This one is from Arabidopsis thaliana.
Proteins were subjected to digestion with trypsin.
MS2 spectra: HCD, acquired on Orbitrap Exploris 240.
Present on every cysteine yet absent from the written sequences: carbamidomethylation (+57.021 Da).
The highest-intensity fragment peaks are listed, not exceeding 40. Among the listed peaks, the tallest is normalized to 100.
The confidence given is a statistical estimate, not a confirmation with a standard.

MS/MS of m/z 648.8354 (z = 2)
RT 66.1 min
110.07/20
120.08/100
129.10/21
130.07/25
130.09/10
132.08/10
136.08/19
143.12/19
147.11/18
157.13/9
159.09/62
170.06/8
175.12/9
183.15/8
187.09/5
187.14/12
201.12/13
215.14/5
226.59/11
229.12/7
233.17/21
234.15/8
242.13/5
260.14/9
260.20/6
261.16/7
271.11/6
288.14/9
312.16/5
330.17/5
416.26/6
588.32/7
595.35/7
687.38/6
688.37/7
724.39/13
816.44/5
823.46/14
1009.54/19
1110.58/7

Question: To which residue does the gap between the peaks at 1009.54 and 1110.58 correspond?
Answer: The two peaks differ by 101.04; this matches threonine (T), residue mass 101.05.

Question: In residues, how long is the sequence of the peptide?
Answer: The peptide is 10 residues long.

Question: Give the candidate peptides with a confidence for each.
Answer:
* WTWVETFISK - 0.99

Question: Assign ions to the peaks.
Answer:
* 147.11 = y1
* 234.15 = y2
* 595.35 = y5
* 724.39 = y6
* 823.46 = y7
* 1009.54 = y8
* 1110.58 = y9
* 288.14 = b2
* 129.10 = y1-H2O
* 130.09 = y1-NH3
* 260.14 = a2
* 201.12 = int. IS
* 229.12 = int. VE
* 233.17 = int. FI-CO
* 261.16 = int. FI
* 312.16 = int. VET-H2O
* 330.17 = int. VET
* 120.08 = Imm-F
* 159.09 = Imm-W

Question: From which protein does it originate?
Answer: Protein REDUCED CHLOROPLAST COVERAGE 2 (REC2, F4JKH6), residues 817 to 826; the same sequence is also encoded elsewhere (other genes: 4).

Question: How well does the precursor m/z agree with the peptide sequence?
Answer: Against the calculated m/z of 648.8348, the error is +0.9 ppm.

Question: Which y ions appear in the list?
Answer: y1, y2, y5, y6, y7, y8 and y9.

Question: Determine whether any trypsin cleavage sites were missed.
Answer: Missed cleavages: none.